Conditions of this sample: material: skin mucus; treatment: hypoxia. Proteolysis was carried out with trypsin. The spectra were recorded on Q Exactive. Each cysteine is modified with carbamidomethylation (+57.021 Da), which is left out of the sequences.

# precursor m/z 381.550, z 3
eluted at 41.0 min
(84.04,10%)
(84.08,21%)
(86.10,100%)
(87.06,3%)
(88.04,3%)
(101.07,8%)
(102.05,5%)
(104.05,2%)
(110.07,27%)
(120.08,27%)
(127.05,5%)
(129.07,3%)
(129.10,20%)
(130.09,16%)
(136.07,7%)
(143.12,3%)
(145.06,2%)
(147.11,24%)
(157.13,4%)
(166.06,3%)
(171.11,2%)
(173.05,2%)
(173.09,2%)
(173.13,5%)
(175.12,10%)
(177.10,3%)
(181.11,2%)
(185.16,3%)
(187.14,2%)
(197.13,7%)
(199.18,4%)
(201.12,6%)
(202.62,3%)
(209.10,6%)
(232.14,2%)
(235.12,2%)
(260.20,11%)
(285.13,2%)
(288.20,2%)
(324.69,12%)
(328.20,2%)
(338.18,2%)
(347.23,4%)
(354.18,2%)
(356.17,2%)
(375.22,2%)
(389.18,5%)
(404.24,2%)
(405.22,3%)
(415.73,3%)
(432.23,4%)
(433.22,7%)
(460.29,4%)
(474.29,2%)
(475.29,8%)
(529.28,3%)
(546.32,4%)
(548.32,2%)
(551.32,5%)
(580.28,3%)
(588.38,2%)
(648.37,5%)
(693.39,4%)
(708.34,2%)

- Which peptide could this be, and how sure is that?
  QLAHFAGASIK
Confidence: confident

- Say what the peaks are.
  147.11 (y1) | 260.20 (y2) | 347.23 (y3) | 475.29 (y5) | 546.32 (y6) | 693.39 (y7) | 415.73 (y8^2) | 129.10 (y1-H2O) | 130.09 (y1-NH3) | 201.12 (y4-NH3^2) | 432.23 (b4-H2O) | 433.22 (b4-NH3) | 580.28 (b5-NH3) | 708.34 (b7-NH3) | 354.18 (b7-H2O^2) | 101.07 (a1) | 129.07 (internal AG) | 181.11 (internal AH-CO) | 209.10 (internal AH) | 285.13 (internal HF) | 356.17 (internal AHF) | 84.04 (immonium Q-NH3) | 84.08 (immonium K-NH3) | 86.10 (immonium L/I) | 110.07 (immonium H) | 120.08 (immonium F)